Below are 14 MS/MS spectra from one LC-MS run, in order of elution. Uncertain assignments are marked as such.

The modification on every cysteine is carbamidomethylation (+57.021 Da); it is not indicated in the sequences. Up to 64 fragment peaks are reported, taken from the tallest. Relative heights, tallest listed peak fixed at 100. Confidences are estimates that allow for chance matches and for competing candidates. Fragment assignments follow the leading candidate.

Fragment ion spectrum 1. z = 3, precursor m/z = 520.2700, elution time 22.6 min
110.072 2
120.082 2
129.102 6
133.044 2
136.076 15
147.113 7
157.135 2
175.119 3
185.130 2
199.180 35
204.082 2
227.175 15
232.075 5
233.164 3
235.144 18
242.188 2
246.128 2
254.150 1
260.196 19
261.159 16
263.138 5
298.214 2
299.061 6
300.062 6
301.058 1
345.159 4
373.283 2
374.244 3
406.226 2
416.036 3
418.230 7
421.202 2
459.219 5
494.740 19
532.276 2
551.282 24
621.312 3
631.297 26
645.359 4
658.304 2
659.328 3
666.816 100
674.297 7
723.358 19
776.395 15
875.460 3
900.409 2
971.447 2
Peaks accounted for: 133.044 = Imm-C(cam), 157.135 = internal LA-CO, 175.119 = y1, 185.130 = internal LA, 199.180 = a2, 204.082 = internal AC-CO, 227.175 = b2, 232.075 = internal AC, 298.214 = b3, 345.159 = internal LAC, 421.202 = y11+++, 459.219 = y8++, 494.740 = y9++, 551.282 = y10++, 631.297 = y11++, 658.304 = y12-NH3++, 666.816 = y12++, 674.297 = y6, 723.358 = y13++, 900.409 = y8-NH3, 971.447 = y9-NH3
Call: LLACLASRPGQCGR
Probability correct: 0.99
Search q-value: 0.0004

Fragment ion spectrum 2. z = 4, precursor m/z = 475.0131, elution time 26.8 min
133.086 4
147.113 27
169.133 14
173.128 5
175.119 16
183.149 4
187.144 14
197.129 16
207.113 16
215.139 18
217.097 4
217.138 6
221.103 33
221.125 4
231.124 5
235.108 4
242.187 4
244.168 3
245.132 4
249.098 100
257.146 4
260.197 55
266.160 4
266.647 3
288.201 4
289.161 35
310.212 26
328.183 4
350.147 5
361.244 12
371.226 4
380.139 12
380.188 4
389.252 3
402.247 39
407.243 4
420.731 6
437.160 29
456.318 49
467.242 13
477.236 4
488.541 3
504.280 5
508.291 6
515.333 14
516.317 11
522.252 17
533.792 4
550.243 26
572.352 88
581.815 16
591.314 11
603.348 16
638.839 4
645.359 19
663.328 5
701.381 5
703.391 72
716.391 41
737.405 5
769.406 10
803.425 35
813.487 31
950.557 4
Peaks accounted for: 175.119 = y1, 266.160 = b2, 288.201 = y2, 389.252 = y3, 407.243 = y7++, 504.280 = y4, 508.291 = b4, 581.815 = y10++, 591.314 = b10++, 603.348 = y5, 638.839 = y11++, 813.487 = y7, 950.557 = y8
Call: KHLEINPDHPIVDTLR
Probability correct: 0.90
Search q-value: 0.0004

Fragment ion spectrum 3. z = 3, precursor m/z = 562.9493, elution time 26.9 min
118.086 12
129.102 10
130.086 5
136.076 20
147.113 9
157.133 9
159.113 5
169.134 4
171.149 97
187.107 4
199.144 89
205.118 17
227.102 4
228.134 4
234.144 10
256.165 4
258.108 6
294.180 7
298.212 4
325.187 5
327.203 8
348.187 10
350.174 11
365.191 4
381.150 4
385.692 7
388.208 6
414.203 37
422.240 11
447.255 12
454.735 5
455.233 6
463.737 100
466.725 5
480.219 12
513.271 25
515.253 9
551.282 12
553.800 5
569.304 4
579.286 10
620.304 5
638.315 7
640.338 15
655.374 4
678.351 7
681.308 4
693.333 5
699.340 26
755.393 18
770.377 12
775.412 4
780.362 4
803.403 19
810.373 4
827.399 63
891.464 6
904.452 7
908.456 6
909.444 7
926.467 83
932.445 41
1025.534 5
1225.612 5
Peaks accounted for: 118.086 = y1, 136.076 = Imm-Y, 159.113 = a2, 187.107 = b2, 205.118 = y2, 466.725 = b8++, 515.253 = b9++, 569.304 = b5, 640.338 = b6, 755.393 = y7, 775.412 = a7, 803.403 = b7, 904.452 = a8, 932.445 = b8, 1225.612 = b11
Call: VSRPEAYEPPVQESV
Probability correct: 0.99
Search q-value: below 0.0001

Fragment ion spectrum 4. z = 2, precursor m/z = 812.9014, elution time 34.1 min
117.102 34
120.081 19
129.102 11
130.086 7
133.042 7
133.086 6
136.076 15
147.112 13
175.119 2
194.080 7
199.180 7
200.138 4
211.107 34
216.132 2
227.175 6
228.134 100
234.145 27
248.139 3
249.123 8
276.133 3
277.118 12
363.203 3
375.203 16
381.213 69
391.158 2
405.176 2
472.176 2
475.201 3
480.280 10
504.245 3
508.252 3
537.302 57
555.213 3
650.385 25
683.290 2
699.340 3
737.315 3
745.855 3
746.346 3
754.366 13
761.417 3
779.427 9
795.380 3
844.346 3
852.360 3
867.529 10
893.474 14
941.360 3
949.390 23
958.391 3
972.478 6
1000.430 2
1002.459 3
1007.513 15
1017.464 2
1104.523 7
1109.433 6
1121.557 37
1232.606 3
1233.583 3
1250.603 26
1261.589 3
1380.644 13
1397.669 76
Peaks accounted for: 120.081 = Imm-F, 129.102 = y1-H2O, 130.086 = y1-NH3, 147.112 = y1, 200.138 = a2, 211.107 = b2-NH3, 216.132 = y2-H2O, 228.134 = b2, 234.145 = y2, 248.139 = internal QF-CO, 249.123 = internal FE-CO, 276.133 = internal QF, 277.118 = internal FE, 363.203 = y3-H2O, 375.203 = b3, 381.213 = y3, 391.158 = internal FEN, 405.176 = internal QFE, 472.176 = internal ENNN, 480.280 = y4, 504.245 = b4, 537.302 = y5, 650.385 = y6, 699.340 = y12++, 754.366 = y13-H2O++, 761.417 = y7-H2O, 779.427 = y7, 893.474 = y8, 958.391 = b8-NH3, 1007.513 = y9, 1104.523 = y10-NH3, 1121.557 = y10, 1233.583 = y11-NH3, 1250.603 = y11, 1380.644 = y12-NH3, 1397.669 = y12
Call: VQFENNNEIGVFSK
Probability correct: 0.99
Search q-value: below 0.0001

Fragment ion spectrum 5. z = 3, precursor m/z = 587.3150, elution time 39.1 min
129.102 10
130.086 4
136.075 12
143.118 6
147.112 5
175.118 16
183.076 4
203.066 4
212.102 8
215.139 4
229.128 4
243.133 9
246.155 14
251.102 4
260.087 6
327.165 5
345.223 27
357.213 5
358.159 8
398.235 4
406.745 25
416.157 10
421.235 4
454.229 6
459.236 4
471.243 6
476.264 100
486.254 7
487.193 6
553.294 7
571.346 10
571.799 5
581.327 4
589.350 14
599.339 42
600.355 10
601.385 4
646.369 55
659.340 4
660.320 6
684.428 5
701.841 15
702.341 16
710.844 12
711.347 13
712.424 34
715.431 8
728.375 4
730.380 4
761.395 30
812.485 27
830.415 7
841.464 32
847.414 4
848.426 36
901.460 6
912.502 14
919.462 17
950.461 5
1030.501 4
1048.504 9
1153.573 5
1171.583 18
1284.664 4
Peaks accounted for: 175.118 = y1, 203.066 = internal SD, 215.139 = internal EI-CO, 229.128 = y2-NH3, 243.133 = internal EI, 246.155 = y2, 260.087 = internal SDG, 345.223 = y3, 357.213 = b3, 358.159 = internal LDE, 421.235 = b7++, 459.236 = y4-NH3, 471.243 = internal LDEI, 476.264 = y4, 486.254 = b4, 571.346 = a5, 581.327 = b5-H2O, 589.350 = y5, 599.339 = b5, 646.369 = y6, 684.428 = a6, 712.424 = b6, 761.395 = y7, 830.415 = y8-H2O, 841.464 = b7, 848.426 = y8, 901.460 = y9-H2O, 912.502 = b8, 919.462 = y9, 1030.501 = y10-H2O, 1048.504 = y10, 1153.573 = b11-H2O, 1171.583 = b11, 1284.664 = b12
Call: KLDEIIEASDGIMVAR
Probability correct: 0.99
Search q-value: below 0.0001

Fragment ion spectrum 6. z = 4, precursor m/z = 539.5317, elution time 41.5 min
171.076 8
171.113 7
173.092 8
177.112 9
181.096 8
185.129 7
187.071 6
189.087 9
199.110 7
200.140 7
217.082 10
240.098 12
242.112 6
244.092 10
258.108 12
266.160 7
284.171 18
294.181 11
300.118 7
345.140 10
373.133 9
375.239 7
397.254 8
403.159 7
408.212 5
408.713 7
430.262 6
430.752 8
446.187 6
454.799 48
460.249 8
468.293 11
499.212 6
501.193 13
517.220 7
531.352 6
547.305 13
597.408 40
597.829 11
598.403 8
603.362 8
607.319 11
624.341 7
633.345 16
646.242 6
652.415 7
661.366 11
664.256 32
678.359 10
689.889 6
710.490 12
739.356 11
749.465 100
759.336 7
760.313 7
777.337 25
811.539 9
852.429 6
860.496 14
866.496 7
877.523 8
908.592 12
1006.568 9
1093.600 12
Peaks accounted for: 171.076 = internal TS-H2O, 173.092 = internal AT, 185.129 = internal IA, 187.071 = internal GE, 189.087 = internal TS, 217.082 = internal SE, 240.098 = internal EQ-H2O, 244.092 = b3, 258.108 = internal EQ, 266.160 = y2-H2O, 284.171 = y2, 345.140 = a4, 373.133 = b4, 375.239 = y7++, 397.254 = y3, 430.752 = y8-NH3++, 446.187 = internal TSEQ, 468.293 = y4, 501.193 = b5, 547.305 = y10++, 597.829 = y11++, 603.362 = internal PLAALH, 624.341 = y12-H2O++, 633.345 = y12++, 646.242 = b6-H2O, 652.415 = y6, 664.256 = b6, 689.889 = y13++, 749.465 = y7, 759.336 = b7-H2O, 760.313 = b7-NH3, 777.337 = b7, 860.496 = y8-NH3, 877.523 = y8, 1006.568 = y9, 1093.600 = y10
Call: GGEEQYLIATSEQPLAALHK
Probability correct: 0.99
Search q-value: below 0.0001

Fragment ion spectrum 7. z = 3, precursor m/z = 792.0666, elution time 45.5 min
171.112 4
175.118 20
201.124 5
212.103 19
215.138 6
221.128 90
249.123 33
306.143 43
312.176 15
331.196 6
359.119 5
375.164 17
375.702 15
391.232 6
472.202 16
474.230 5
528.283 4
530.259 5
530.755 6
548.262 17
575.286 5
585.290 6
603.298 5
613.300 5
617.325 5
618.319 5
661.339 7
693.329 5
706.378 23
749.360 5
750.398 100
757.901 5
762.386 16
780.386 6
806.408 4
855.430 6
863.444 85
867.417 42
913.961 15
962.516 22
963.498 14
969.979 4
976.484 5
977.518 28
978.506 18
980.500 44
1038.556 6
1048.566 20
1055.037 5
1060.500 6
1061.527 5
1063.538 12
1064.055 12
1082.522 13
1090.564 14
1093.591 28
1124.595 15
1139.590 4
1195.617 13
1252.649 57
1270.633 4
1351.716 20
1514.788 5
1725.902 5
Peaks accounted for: 171.112 = internal GL, 175.118 = y1, 212.103 = internal PN, 221.128 = a2, 249.123 = b2, 306.143 = b3, 312.176 = y2, 375.164 = internal PNY, 375.702 = y6++, 474.230 = internal PNYV, 530.259 = b5-H2O, 548.262 = b5, 618.319 = y11-NH3++, 750.398 = y6, 757.901 = y13++, 806.408 = y14-NH3++, 863.444 = y15++, 913.961 = y16++, 969.979 = y17-NH3++, 977.518 = y8, 978.506 = y17++, 1048.566 = y9, 1055.037 = y19-NH3++, 1063.538 = y19++, 1195.617 = y10, 1252.649 = y11, 1351.716 = y12, 1514.788 = y13, 1725.902 = y15
Call: TFGLETPNYVGFANLPNQVHR
Probability correct: 0.99
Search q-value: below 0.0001

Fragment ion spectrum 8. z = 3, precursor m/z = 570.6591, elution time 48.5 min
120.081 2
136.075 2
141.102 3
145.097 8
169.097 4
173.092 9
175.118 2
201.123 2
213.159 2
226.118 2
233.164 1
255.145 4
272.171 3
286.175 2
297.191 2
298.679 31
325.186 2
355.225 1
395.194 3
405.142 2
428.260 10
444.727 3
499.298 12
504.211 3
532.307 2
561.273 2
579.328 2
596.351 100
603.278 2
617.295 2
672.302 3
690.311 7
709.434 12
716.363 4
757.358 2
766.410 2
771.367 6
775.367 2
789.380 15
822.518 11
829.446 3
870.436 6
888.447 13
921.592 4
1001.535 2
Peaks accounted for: 141.102 = internal PA-CO, 145.097 = a2, 169.097 = internal PA, 173.092 = b2, 175.118 = y1, 201.123 = internal LS, 213.159 = internal VI, 226.118 = internal PAG, 255.145 = y2-NH3, 272.171 = y2, 286.175 = b3, 298.679 = y6++, 325.186 = internal PAGV, 355.225 = y7++, 405.142 = internal SGME, 428.260 = y4, 499.298 = y5, 561.273 = b6, 579.328 = y6-NH3, 596.351 = y6, 672.302 = b7-H2O, 690.311 = b7, 709.434 = y7, 771.367 = b8-H2O, 789.380 = b8, 822.518 = y8, 870.436 = b9-H2O, 888.447 = b9, 921.592 = y9, 1001.535 = b10
Call: TALSGMEVVIIPAGVPR
Probability correct: 0.99
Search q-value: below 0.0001

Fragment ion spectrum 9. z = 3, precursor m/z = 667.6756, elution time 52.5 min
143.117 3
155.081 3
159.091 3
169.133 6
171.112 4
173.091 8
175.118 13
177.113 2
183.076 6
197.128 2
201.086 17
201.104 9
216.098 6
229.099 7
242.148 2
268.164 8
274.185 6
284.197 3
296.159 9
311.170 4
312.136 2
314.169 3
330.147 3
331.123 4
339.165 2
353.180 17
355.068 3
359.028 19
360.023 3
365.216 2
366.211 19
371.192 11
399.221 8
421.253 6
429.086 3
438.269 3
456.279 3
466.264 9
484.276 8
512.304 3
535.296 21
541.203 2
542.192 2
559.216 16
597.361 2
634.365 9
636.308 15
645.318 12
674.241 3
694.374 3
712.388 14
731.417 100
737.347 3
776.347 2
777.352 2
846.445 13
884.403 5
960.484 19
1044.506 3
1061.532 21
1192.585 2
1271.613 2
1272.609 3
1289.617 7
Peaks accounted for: 143.117 = internal IG-CO, 169.133 = internal PV-CO, 171.112 = internal IG, 173.091 = a2, 175.118 = y1, 183.076 = b2-H2O, 197.128 = internal PV, 201.086 = b2, 201.104 = internal PM-CO, 216.098 = internal TN, 229.099 = internal PM, 242.148 = internal AIG, 274.185 = y2, 284.197 = internal IGL, 296.159 = b3-H2O, 311.170 = internal PVN, 312.136 = internal PMT-H2O, 314.169 = b3, 330.147 = internal PMT, 331.123 = internal TND, 353.180 = b4-H2O, 366.211 = y6++, 371.192 = b4, 399.221 = internal GLLD, 421.253 = y3, 456.279 = a5, 466.264 = b5-H2O, 484.276 = b5, 535.296 = y4, 559.216 = internal PMTND, 597.361 = b6, 634.365 = y5, 636.308 = y11-H2O++, 645.318 = y11++, 694.374 = b7-H2O, 712.388 = b7, 731.417 = y6, 846.445 = y7, 960.484 = y8, 1044.506 = y9-NH3, 1061.532 = y9, 1192.585 = y10, 1271.613 = y11-H2O, 1272.609 = y11-NH3, 1289.617 = y11
Call: EAIGLLDPMTNDPVNFVR
Probability correct: 0.99
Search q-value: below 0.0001

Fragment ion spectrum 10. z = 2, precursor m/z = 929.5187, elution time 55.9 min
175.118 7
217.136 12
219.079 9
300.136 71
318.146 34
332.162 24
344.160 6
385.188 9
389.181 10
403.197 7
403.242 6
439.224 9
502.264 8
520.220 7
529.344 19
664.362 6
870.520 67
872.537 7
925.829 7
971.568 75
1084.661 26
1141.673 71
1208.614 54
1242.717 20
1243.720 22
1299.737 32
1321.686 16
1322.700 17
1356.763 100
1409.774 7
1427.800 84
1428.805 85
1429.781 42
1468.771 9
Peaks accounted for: 175.118 = y1, 219.079 = internal SM, 300.136 = b3-H2O, 318.146 = b3, 332.162 = internal SMI, 403.197 = internal SMIA, 502.264 = b5, 529.344 = y4, 870.520 = y7, 971.568 = y8, 1084.661 = y9, 1141.673 = y10, 1242.717 = y11, 1243.720 = y11 M+1, 1299.737 = y12, 1356.763 = y13, 1427.800 = y14, 1428.805 = y14 M+1
Call: VSMIAGGTGITPMLQLIR
Probability correct: 0.99
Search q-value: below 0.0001

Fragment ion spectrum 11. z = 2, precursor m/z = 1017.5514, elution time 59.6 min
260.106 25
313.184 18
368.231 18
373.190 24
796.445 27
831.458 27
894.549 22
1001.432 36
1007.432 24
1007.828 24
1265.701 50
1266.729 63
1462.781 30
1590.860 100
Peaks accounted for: 260.106 = b3, 373.190 = b4, 831.458 = y14++, 1265.701 = y10, 1590.860 = y13
Call: AMGLAPDLPEDLYFLIKK
Probability correct: 0.60

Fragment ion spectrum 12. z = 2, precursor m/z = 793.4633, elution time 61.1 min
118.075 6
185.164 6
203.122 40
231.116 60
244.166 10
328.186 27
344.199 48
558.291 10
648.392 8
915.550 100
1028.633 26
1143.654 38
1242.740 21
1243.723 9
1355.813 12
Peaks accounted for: 203.122 = a2, 231.116 = b2, 328.186 = internal LVD, 344.199 = b3, 558.291 = b5, 648.392 = y6, 915.550 = y9, 1028.633 = y10, 1143.654 = y11, 1355.813 = y13
Call: MVLVDLPGIISTVTK
Probability correct: 0.90
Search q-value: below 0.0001

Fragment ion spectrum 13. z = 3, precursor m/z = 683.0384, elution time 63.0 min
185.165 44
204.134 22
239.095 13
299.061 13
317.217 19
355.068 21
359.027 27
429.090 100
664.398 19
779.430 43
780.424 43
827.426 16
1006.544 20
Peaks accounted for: 185.165 = a2, 204.134 = y2, 317.217 = y3, 664.398 = y6, 779.430 = y7, 827.426 = b7, 1006.544 = y9
Call: VIENLEELTNLDSLFLGK
Probability correct: 0.90
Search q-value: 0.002

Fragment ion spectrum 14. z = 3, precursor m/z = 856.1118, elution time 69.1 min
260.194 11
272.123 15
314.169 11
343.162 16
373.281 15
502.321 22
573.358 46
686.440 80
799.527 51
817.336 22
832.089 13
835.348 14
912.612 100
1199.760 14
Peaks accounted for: 260.194 = y2, 272.123 = b3-H2O, 314.169 = internal IAE, 343.162 = b4-H2O, 373.281 = y3, 502.321 = y4, 573.358 = y5, 686.440 = y6, 799.527 = y7, 817.336 = b8-H2O, 835.348 = b8, 912.612 = y8, 1199.760 = y11
Call: TSTAMDDITGDGTTSTVLLIAELLK
Probability correct: 0.90
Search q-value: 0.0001

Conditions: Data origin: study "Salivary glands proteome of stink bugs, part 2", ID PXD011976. The sample was prepared from Nezara viridula. Conditions of this sample: material: salivary glands; sex and stage: mature female; extract: soluble protein extract, trypsin digest. Digestion of the proteins employed trypsin. Analysis was carried out on Q Exactive Plus.